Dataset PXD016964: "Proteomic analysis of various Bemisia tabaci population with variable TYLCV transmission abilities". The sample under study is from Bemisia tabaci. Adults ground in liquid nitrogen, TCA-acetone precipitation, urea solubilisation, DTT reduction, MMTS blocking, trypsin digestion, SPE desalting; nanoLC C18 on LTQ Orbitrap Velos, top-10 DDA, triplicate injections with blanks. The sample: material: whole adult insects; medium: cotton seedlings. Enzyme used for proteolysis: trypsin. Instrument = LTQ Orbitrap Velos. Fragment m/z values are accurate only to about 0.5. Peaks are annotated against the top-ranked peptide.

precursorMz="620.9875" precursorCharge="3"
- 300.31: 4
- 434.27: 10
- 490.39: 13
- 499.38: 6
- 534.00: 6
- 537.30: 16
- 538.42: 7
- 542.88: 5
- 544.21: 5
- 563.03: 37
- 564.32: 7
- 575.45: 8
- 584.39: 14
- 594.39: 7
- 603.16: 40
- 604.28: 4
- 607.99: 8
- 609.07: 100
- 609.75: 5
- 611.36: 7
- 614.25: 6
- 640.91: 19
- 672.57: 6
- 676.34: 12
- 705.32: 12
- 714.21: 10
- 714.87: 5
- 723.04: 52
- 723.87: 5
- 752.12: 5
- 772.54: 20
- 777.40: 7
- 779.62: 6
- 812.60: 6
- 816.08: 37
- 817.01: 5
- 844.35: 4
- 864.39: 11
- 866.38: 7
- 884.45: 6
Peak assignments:
434.27	y3
676.34	y5
777.40	y6
864.39	y7
611.36	b5
884.45	b8
499.38	b9^2
542.88	b10^2
714.21	b13^2
594.39	b5-NH3
490.39	b9-H2O^2
584.39	b11-H2O^2
640.91	b12-H2O^2
705.32	b13-H2O^2
Assignment: QLQQIDGTLSTIEMQR
Confidence: 0.90
Modified residues: none
Molecular formula: C77H133N23O28S
Precursor error: -0.2 ppm
Matched intensity: 25%
Cleavages seen: 6 of 15
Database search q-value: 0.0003
Protein: Charged multivesicular body protein 4b (BEMITA_LOCUS8936, A0A9P0F575)
Residues: 75-90
Order not shown by the fragments: Q1-I5, D6-T8, I12-E13, M14-R16